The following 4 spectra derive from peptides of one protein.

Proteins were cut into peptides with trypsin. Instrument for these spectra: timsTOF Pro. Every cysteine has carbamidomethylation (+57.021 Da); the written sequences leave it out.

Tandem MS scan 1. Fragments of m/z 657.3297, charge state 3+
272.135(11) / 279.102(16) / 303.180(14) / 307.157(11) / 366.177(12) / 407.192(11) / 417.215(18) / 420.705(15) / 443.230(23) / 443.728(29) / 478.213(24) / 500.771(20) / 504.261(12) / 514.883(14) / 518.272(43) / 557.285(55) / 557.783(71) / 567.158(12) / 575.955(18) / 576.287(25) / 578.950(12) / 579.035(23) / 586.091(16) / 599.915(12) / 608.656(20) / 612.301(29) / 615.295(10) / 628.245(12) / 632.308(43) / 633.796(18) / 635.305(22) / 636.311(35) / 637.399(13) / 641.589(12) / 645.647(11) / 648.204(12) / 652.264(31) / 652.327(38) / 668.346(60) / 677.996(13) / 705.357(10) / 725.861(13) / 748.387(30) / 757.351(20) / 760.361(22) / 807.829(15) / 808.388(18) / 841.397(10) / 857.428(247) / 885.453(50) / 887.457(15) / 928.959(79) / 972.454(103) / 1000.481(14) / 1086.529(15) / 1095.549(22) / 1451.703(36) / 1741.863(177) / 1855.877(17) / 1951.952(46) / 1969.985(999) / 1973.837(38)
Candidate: LDKYDIHLDPQNTNQR
Certainty: 0.99
Explained peaks:
- 303.180: y2
- 366.177: internal DIH
- 407.192: internal DKY
- 420.705: y7-NH3(2+)
- 443.230: b7(2+)
- 478.213: y8-NH3(2+)
- 518.272: y4
- 557.285: b9(2+)
- 557.783: b9(2+) 13C
- 615.295: y5-NH3
- 632.308: y5
- 635.305: b5
- 668.346: y11(2+)
- 725.861: y12(2+)
- 748.387: b6
- 857.428: y7
- 885.453: b7
- 928.959: y15(2+)
- 972.454: y8
- 1095.549: b9-H2O
- 1741.863: y14
- 1969.985: precursor

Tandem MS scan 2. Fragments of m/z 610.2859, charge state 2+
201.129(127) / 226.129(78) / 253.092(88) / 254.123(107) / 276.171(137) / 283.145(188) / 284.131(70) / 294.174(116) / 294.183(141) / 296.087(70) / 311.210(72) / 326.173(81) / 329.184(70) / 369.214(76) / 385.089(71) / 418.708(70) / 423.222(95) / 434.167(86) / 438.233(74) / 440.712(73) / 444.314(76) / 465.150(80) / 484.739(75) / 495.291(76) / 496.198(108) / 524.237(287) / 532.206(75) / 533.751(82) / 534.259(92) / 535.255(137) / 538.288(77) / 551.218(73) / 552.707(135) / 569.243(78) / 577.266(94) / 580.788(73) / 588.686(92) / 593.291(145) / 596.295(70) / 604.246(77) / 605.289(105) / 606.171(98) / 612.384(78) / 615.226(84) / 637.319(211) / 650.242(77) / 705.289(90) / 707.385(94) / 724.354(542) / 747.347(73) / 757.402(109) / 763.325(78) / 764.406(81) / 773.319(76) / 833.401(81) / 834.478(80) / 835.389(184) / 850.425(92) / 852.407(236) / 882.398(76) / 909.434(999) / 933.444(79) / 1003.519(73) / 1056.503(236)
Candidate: YFGQSLDDFK
Certainty: 0.99
Explained peaks:
- 276.171: y2-H2O
- 283.145: a2
- 294.183: y2
- 329.184: internal QSL
- 524.237: y4
- 637.319: y5
- 724.354: y6
- 835.389: y7-NH3
- 852.407: y7
- 909.434: y8
- 1056.503: y9

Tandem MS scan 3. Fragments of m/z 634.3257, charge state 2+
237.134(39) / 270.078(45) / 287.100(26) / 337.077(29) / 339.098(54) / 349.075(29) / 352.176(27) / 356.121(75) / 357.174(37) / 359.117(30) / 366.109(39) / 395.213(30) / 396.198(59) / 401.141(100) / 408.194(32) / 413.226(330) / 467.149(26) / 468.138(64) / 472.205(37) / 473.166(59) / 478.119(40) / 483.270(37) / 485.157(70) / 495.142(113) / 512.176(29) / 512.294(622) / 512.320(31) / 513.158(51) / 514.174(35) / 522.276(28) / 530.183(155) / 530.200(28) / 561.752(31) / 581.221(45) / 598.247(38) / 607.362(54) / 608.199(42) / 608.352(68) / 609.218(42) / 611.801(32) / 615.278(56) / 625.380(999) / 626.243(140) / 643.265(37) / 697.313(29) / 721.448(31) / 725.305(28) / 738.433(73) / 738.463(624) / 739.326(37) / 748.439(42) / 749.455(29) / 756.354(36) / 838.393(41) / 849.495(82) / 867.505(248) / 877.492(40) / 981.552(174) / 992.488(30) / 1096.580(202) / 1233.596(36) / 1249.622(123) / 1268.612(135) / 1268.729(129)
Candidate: GNDNEIIVHTR
Certainty: 0.99
Explained peaks:
- 237.134: internal VH
- 287.100: b3
- 395.213: y3-H2O
- 396.198: y3-NH3
- 401.141: b4
- 413.226: y3
- 472.205: internal DNEI
- 473.166: internal NDNE
- 512.176: b5-H2O
- 512.294: y4
- 513.158: b5-NH3
- 530.183: b5
- 607.362: y5-H2O
- 608.352: y5-NH3
- 615.278: a6
- 625.380: y5
- 626.243: b6-NH3
- 643.265: b6
- 721.448: y6-NH3
- 738.463: y6
- 739.326: b7-NH3
- 756.354: b7
- 838.393: b8-NH3
- 849.495: y7-H2O
- 867.505: y7
- 981.552: y8
- 992.488: b9
- 1096.580: y9

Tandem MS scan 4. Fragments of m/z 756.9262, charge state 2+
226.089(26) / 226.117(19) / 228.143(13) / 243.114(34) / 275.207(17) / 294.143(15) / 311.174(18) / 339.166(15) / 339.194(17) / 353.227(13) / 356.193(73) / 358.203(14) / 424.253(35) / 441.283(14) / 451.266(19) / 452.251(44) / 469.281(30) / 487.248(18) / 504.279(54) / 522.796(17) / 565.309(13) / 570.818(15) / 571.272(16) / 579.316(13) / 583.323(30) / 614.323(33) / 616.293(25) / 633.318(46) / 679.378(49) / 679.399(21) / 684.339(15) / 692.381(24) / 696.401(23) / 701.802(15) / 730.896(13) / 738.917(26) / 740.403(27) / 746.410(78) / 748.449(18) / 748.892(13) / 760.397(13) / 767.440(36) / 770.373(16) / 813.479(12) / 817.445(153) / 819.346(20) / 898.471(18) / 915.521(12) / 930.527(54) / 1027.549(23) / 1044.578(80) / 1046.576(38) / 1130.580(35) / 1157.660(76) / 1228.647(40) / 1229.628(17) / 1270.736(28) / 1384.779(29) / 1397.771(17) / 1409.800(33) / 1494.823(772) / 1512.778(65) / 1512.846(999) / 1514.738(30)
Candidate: QNLINLAIENDKK
Certainty: 0.99
Explained peaks:
- 275.207: y2
- 339.166: b3-NH3
- 356.193: b3
- 441.283: a4
- 451.266: b4-H2O
- 452.251: b4-NH3
- 469.281: b4
- 487.248: y4-NH3
- 504.279: y4
- 522.796: y9(2+)
- 565.309: b5-H2O
- 570.818: y10-NH3(2+)
- 583.323: b5
- 616.293: y5-NH3
- 633.318: y5
- 679.378: b6-NH3
- 696.401: b6
- 746.410: y6
- 767.440: b7
- 817.445: y7
- 930.527: y8
- 1027.549: y9-NH3
- 1044.578: y9
- 1157.660: y10
- 1270.736: y11
- 1384.779: y12
- 1512.846: precursor

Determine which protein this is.
Rhoptry neck protein 5, putative (PBANKA_0713100, A0A509AHG8).

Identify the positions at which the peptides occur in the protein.
YFGQSLDDFK (314-323), LDKYDIHLDPQNTNQR (355-370), QNLINLAIENDKK (426-438), GNDNEIIVHTR (1136-1146).

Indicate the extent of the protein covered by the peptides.
Sequence coverage is 4% (50 of 1148 residues).